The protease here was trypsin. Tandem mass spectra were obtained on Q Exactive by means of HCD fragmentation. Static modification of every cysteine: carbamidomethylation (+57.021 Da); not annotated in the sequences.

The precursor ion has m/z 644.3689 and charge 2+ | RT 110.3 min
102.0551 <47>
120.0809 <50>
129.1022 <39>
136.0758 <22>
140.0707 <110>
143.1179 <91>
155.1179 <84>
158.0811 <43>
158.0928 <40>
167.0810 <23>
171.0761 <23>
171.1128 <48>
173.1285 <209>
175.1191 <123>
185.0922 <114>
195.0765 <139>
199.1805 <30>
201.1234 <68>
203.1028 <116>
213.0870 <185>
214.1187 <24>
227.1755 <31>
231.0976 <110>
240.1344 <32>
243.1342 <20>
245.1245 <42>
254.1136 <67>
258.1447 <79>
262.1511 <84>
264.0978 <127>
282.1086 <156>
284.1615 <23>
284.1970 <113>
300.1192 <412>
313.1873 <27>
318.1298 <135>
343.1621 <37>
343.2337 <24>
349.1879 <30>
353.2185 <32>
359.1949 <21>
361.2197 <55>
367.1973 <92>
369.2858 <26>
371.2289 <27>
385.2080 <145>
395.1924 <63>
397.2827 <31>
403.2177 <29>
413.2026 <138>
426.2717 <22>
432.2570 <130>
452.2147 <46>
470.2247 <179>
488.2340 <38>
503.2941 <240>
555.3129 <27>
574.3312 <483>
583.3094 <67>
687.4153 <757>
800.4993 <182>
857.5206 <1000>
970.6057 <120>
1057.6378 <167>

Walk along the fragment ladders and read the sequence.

Neutral mass 1286.723 Da (precursor m/z 644.3689, 2+).

The y ladder begins at 19.018 (water plus a proton) and is read from the C-terminus:
y1 175.1191: +156.1013 = R
y2 262.1511: +87.0320 = S
y3 361.2197: +99.0686 = V
y4 432.2570: +71.0373 = A
y5 503.2941: +71.0371 = A
y6 574.3312: +71.0371 = A
y7 687.4153: +113.0841 = L/I
y8 800.4993: +113.0840 = L/I
y9 857.5206: +57.0213 = G
y10 970.6057: +113.0851 = L/I
y11 1057.6378: +87.0321 = S
Between the last y ion and the whole peptide (MH+): 230.09 = a gap that may be E + T, or M + V (this step gives no order)

b series, N-terminal residue first, counted from a proton (1.007):
b2 231.0976: +230.0903 = a gap that may be E + T, or M + V (this step gives no order)
b3 318.1298: +87.0322 = S
b5 488.2340: +170.1042 = a gap that may be A + V, or G + L/I (this step gives no order)

The steps fix {230.0903}SLGLLAAAVSR, where a mass stands for residues that they leave open. Read L as L or I.

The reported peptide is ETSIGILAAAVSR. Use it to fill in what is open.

The gap of 230.0903 is ET, calculated 230.090.
Whole peptide: calculated 1286.719 Da, measured 1286.723.

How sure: 0.99
Ion assignments: y9 (857.5206); y7 (687.4153); y6 (574.3312); b3-18 (300.1192); y5 (503.2941); internal SI-28 (173.1285); b2-18 (213.0870); y8 (800.4993); b5-18 (470.2247); y11 (1057.6378); b4-18 (413.2026); b3 (318.1298); y4 (432.2570); y1 (175.1191); y10 (970.6057); a2 (203.1028); internal IGI (284.1970); b2 (231.0976); internal IG-28 (143.1179); y2 (262.1511); internal SIG (258.1447); internal SI (201.1234); b6-18 (583.3094); y3 (361.2197); internal IG (171.1128); a1 (102.0551); y2-17 (245.1245); y1-17 (158.0928); b5 (488.2340); internal SIG-18 (240.1344); internal IGIL (397.2827); internal IL (227.1755); internal IL-28 (199.1805); internal AAAV (313.1873); internal SIGI (371.2289); internal AAA (214.1187); internal TSIG (359.1949)